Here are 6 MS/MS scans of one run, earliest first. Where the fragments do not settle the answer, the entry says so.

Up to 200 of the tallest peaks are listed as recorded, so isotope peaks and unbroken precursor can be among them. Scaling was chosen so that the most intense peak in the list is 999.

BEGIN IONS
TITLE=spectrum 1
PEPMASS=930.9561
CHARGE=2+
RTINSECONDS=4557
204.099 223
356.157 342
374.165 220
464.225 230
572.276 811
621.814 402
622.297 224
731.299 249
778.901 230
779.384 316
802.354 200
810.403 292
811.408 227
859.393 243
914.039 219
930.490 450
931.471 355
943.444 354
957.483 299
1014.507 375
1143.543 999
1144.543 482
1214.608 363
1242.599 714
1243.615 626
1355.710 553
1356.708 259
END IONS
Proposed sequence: VGGAKPAGGDFGEVLNSTAN
Estimated probability: 0.90
Protein's organism: Mus musculus
Labelled peaks: 204.099 -> y2; 374.165 -> y4-H2O; 572.276 -> b13++; 621.814 -> b14++; 778.901 -> b17++; 810.403 -> b10; 811.408 -> b10 13C; 957.483 -> b11; 1014.507 -> b12; 1143.543 -> b13; 1144.543 -> b13 13C; 1242.599 -> b14; 1355.710 -> b15; 1356.708 -> b15 13C

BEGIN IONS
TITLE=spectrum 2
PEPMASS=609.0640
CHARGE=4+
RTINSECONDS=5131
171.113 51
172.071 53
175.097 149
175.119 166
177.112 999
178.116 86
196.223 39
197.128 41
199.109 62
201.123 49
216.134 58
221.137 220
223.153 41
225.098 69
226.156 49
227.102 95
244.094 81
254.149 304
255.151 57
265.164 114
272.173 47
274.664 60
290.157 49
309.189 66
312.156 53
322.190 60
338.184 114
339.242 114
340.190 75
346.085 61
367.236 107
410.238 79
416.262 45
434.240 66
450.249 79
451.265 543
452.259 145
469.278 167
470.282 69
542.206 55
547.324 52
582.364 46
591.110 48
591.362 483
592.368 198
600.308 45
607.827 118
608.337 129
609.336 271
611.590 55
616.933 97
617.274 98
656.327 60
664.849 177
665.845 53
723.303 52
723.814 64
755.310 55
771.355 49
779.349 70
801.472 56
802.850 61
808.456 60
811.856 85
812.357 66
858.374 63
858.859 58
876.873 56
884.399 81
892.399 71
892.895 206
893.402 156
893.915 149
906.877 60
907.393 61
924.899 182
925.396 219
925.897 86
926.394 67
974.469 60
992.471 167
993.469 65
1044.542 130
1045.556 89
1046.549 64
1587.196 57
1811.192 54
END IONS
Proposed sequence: HSILPVDDDINGLNEEQKQLR
Estimated probability: 0.99
Protein's organism: Mus musculus
Labelled peaks: 175.119 -> y1; 225.098 -> b2; 274.664 -> b5++; 312.156 -> PVD internal; 338.184 -> b3; 346.085 -> DDD internal; 416.262 -> y3; 451.265 -> b4; 542.206 -> PVDDD internal; 656.327 -> y11-NH3++; 664.849 -> y11++; 974.469 -> b9-H2O; 992.471 -> b9; 993.469 -> b9 13C; 1044.542 -> y8

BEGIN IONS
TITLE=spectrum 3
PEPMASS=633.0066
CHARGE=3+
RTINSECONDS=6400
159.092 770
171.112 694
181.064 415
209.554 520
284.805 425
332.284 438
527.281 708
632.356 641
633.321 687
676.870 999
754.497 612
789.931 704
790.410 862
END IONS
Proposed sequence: AVFPEGPWEEPLQLRK at M+1
Estimated probability: 0.90
Protein's organism: Mus musculus
Labelled peaks: 159.092 -> imm(W); 171.112 -> b2; 676.870 -> y11++; 754.497 -> y6; 789.931 -> y13++

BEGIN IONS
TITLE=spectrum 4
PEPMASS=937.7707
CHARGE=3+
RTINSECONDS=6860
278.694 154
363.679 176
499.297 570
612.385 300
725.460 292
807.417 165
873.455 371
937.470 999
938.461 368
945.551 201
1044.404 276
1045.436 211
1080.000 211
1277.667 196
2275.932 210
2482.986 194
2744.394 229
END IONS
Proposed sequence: HWDYPSEEYEVVTDDGYILPINR at M+1
Estimated probability: 0.60
Labelled peaks: 499.297 -> y4; 612.385 -> y5; 725.460 -> y6; 945.551 -> y8; 1044.404 -> b8

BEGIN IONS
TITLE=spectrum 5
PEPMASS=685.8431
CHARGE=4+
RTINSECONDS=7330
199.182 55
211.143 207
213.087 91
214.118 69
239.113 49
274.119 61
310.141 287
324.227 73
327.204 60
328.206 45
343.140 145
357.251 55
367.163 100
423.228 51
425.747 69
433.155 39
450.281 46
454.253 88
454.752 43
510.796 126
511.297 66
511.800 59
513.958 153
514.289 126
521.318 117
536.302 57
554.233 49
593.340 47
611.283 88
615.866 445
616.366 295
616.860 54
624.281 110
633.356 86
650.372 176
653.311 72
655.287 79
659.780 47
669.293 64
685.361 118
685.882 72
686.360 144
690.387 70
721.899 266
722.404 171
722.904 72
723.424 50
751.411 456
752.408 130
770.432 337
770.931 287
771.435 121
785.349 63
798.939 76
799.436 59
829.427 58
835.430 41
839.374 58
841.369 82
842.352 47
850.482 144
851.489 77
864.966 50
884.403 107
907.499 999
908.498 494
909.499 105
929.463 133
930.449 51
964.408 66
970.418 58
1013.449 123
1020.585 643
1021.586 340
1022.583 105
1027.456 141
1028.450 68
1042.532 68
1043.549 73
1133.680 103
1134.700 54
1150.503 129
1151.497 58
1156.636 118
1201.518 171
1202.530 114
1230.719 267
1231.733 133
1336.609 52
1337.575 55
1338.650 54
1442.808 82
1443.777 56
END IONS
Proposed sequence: SSWWTHVEMGPPDPILGVTEAFKR
Estimated probability: 0.99
Protein's organism: Mus musculus
Labelled peaks: 211.143 -> PI internal; 213.087 -> PD internal; 239.113 -> TH internal; 274.119 -> SW internal; 310.141 -> PPD internal; 324.227 -> PIL internal; 343.140 -> b3-H2O; 367.163 -> GPPD internal; 425.747 -> y7++; 450.281 -> y3; 454.253 -> y8++; 454.752 -> y8++ 13C; 510.796 -> y9++; 511.297 -> y9++ 13C; 511.800 -> y9++ 13C2; 513.958 -> y14+++; 514.289 -> y14+++ 13C; 521.318 -> y4; 615.866 -> y11++; 616.366 -> y11++ 13C; 650.372 -> y5; 721.899 -> y13++; 722.404 -> y13++ 13C; 722.904 -> y13++ 13C2; 751.411 -> y6; 752.408 -> y6 13C; 770.432 -> y14++; 770.931 -> y14++ 13C; 771.435 -> y14++ 13C2; 785.349 -> b6; 798.939 -> y15++; 799.436 -> y15++ 13C; 850.482 -> y7; 851.489 -> y7 13C; 884.403 -> b7; 907.499 -> y8; 908.498 -> y8 13C; 909.499 -> y8 13C2; 1013.449 -> b8; 1020.585 -> y9; 1021.586 -> y9 13C; 1022.583 -> y9 13C2; 1133.680 -> y10; 1201.518 -> b10; 1202.530 -> b10 13C; 1230.719 -> y11; 1231.733 -> y11 13C; 1442.808 -> y13

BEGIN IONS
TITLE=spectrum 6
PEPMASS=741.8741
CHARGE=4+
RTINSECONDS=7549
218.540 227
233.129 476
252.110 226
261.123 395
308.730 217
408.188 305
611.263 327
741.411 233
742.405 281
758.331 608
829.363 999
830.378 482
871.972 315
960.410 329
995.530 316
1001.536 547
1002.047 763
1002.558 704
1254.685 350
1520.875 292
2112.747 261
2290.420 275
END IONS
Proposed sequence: HNIMDFAMPYFIQVMKEYLTKVDK at M+3
Estimated probability: 0.85
Labelled peaks: 233.129 -> PY-CO internal; 252.110 -> b2; 261.123 -> PY internal; 611.263 -> b5; 758.331 -> b6; 829.363 -> b7; 960.410 -> b8; 995.530 -> y8; 1001.536 -> y16++; 1254.685 -> y10

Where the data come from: This sample is of Mus musculus origin. Digestion enzyme: trypsin. The instrument in this experiment was Orbitrap Exploris 480; ions were fragmented by HCD.